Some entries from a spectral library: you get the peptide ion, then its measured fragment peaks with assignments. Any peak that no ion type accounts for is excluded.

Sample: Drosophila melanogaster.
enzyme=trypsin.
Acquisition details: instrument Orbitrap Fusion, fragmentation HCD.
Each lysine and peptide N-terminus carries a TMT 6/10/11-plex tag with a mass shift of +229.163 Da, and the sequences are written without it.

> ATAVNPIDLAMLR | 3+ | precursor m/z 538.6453
158.092/29 y1-NH3
175.119/166 y1
183.149/268 PI-CO internal
201.123/43 ID-CO internal
211.144/38 PI internal
214.118/32 VN internal
217.136/27 ML-CO internal
229.118/65 ID internal
230.170/55 cleaved tag
245.131/22 ML internal
271.176/84 y2-NH3
273.212/30 a1
288.202/33 y2
300.155/128 DLA internal
301.207/81 b1
316.168/23 LAM internal
326.170/153 PID internal
374.259/29 a2
384.243/25 b2-H2O
402.216/52 y3-NH3
402.254/223 b2
419.242/86 y3
431.195/35 DLAM internal
439.254/16 PIDL internal
445.296/123 a3
455.281/51 b3-H2O
464.767/27 y8²⁺
473.253/24 y4-NH3
473.291/898 b3
490.280/187 y4
510.291/20 PIDLA internal
544.365/96 a4
572.359/645 b4
603.364/398 y5
658.407/89 a5
686.402/999 b5
700.380/25 y6-H2O
701.363/17 y6-NH3
718.390/804 y6
831.474/144 y7
928.527/200 y8
929.530/207 y8 13C
Match confidence: 99%

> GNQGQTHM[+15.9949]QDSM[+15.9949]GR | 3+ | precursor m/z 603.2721
158.092/287 y1-NH3
175.119/999 y1
230.169/112 cleaved tag
269.124/191 GQT-H2O internal
287.134/305 GQT internal
401.233/178 b2
402.208/333 y4-CH4SO
465.197/224 y8-CH4SO²⁺
466.207/133 y4
467.736/143 b7-H2O²⁺
476.742/266 b7²⁺
497.196/91 y8²⁺
517.235/134 y5-CH4SO
529.291/162 b3
581.937/345 precursor-CH4SO³⁺
586.313/383 b4
645.293/293 y6-CH4SO
686.376/226 a5
709.292/140 y6
714.371/714 b5
787.424/167 a6
792.329/371 y7-CH4SO
797.409/205 b6-H2O
815.419/656 b6
929.387/89 y8-CH4SO
Match confidence: 99%